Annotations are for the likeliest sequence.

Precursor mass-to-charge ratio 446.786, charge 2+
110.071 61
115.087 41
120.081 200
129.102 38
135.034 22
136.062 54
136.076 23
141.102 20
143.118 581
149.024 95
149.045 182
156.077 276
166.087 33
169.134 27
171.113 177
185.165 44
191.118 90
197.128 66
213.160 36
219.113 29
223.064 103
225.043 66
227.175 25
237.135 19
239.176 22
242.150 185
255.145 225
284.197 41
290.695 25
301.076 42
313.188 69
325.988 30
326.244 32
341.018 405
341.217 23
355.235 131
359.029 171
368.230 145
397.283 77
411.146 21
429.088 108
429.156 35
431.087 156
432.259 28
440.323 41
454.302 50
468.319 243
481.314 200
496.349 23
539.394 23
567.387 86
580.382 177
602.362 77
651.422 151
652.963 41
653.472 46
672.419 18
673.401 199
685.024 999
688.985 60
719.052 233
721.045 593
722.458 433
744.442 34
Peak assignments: y1 +H 156.077, y2 +V 255.145, y3 +L 368.230, y4 +I 481.314, y5 +V 580.382, y5^2 290.695, y6 +A 651.422, y7 +A 722.458, b2 +AV 171.113, b3 +A 242.150, b4 +A 313.188, y2-H2O 237.135, a2 143.118, internal AVI 284.197, internal VIL 326.244, internal VAAV 341.217, internal AAVI 355.235, internal AVIL 397.283, immonium H 110.071
Peptide matches: {"AVAAVILVH": "99%"}
Mods: none | Chemical formula: C42H73N11O10 | Calculated mass: 891.5542 Da | Explained intensity: 38% | Backbone bonds with an ion: 7 of 8 | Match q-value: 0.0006 | Organism: Homo sapiens | Measured neutral mass: 891.557 Da | Stretches of unproven order: A1-V2

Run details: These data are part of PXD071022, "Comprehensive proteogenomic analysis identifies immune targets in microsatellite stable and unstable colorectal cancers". Sample species: Homo sapiens. Conditions of this sample: material: primary tumor tissue (colon); clinical group: gastrointestinal stromal tumor; extract: HLA class I peptides (W6/32 immunoprecipitation). These are peptides measured without any protease digest. Tandem mass spectra were obtained on Orbitrap Ascend.